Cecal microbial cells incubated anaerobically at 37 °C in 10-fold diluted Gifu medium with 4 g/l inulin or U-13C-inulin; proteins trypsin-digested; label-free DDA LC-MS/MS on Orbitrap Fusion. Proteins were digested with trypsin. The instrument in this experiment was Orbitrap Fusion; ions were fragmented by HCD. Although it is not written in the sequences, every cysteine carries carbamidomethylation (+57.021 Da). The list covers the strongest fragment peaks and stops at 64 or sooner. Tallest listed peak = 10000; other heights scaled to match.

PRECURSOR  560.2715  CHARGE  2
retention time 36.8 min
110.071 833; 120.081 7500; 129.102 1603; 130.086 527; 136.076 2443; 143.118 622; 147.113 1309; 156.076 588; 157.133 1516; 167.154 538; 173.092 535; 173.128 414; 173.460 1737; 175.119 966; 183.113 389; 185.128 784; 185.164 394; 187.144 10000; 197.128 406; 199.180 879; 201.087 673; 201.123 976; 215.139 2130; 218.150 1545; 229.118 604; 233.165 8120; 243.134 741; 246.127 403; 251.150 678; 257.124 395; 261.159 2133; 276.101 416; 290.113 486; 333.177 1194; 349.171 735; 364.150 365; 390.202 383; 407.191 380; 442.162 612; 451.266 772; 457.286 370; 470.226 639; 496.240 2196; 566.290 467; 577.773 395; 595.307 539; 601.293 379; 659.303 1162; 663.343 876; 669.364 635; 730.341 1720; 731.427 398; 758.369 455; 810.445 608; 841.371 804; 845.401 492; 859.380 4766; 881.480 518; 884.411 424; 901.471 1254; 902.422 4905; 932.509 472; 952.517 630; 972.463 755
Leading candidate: unknown